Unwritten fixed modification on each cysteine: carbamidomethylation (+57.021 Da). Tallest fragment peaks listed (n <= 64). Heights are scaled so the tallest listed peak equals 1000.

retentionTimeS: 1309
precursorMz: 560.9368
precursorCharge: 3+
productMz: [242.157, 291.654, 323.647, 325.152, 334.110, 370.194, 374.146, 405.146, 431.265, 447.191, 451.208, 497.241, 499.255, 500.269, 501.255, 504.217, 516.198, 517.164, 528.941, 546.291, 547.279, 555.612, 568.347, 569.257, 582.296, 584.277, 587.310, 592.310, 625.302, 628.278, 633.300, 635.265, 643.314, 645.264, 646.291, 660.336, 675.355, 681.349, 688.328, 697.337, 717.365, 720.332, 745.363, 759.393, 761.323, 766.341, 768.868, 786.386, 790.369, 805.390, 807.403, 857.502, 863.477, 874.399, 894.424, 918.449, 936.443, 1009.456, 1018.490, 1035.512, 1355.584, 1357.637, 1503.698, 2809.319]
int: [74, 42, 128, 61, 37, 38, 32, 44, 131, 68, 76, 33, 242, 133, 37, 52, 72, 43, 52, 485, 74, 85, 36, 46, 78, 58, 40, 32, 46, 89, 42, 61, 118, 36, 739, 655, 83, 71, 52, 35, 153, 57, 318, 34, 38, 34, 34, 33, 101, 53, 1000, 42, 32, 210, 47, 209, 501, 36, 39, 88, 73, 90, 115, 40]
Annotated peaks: internal-GEM[+15.9949] (334.110) | internal-AGEM[+15.9949] (405.146) | y4 (431.265) | b5 (499.255) | y5 (546.291) | b6-64 (582.296) | b6-18 (628.278) | y6-17 (643.314) | b6 (646.291) | y6 (660.336) | y13-64(2+) (688.328) | a7 (717.365) | y13(2+) (720.332) | b7 (745.363) | y7-17 (790.369) | y7 (807.403) | b8 (874.399) | y8-18 (918.449) | y8 (936.443) | y9-17 (1018.490) | y9 (1035.512)
Likeliest peptide: IQAGEM[+15.9949]VEFNN[+0.9840]GNIK
Match confidence: 0.99
Alternative assignments: none found
PTMs: oxidation on M6 and deamidation on N11 | Molecular formula: C71H113N19O26S | Calculated monoisotopic mass: 1679.7825 Da | Mass error: +3.6 ppm | Explained intensity: 69% | Backbone bonds with an ion: 8 of 14 | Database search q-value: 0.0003 | Neutral mass: 1679.789 Da

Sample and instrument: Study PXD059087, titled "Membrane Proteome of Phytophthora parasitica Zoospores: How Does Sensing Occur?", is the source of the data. Sampled organism(s): Phytophthora nicotianae. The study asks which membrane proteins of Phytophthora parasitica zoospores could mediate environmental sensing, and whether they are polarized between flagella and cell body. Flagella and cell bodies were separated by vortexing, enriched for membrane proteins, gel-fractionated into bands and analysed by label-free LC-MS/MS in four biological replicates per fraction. Proteins were digested with trypsin. Acquisition instrument: timsTOF Pro.